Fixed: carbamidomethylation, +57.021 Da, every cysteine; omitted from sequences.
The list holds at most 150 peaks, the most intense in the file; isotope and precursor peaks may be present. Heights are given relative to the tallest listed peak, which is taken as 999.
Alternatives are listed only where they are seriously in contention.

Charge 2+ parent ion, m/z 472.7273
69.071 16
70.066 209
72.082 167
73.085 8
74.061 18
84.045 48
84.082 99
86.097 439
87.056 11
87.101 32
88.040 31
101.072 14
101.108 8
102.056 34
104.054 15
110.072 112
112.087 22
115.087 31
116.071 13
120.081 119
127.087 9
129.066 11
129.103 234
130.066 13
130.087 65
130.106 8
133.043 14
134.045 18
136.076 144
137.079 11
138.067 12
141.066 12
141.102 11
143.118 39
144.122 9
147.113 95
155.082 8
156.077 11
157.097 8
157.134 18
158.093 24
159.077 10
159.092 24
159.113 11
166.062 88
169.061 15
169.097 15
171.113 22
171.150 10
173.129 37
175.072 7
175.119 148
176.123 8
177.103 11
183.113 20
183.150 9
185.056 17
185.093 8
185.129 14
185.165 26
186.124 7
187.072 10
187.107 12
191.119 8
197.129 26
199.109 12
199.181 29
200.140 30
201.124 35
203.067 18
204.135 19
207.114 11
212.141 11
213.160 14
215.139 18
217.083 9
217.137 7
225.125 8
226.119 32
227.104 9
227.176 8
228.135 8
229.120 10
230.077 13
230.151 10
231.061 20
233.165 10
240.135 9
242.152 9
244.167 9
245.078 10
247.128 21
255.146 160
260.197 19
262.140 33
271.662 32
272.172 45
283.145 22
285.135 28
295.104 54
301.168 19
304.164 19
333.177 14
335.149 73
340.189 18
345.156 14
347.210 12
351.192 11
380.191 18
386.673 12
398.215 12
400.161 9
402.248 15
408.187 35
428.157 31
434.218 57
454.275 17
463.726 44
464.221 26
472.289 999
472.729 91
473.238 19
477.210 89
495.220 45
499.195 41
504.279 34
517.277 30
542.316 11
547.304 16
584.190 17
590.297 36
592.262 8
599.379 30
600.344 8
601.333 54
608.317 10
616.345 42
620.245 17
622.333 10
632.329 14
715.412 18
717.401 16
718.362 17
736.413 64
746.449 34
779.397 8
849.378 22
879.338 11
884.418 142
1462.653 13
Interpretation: (fo)-HFDALADK, more likely than not, 75%
Labelled peaks: 147.113: y1 +K, 262.140: y2 +D, 333.177: y3 +A, 632.329: y6 +DAL, 779.397: y7 +F, 166.062: b1 +(fo)-H, 428.157: b3 +FD, 499.195: b4 +A, 129.103: y1-H2O, 130.087: y1-NH3, 138.067: a1, 285.135: a2, 400.161: a3, 463.726: precursor-H2O++, 472.729: precursor++, 84.082: Imm-K-NH3, 86.097: Imm-L/I, 88.040: Imm-D, 101.108: Imm-K, 110.072: Imm-H, 120.081: Imm-F, 87.101: Imm-L/I M+1, 130.106: y1-H2O M+1

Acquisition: Species: Sordaria macrospora. Sample conditions: material: mycelium; medium: Sordaria Westergaard's medium with 50 nM biotin and 40 mg/L arginine; time: 4 days growth; treatment: biotin boost 10 µM, 30 min; extract: biotin affinity purification (Strep-Tactin). Digestion: trypsin. Tandem mass spectra were obtained on Q Exactive HF. Where isotope peaks gave a fragment's charge, it was converted to its singly charged m/z.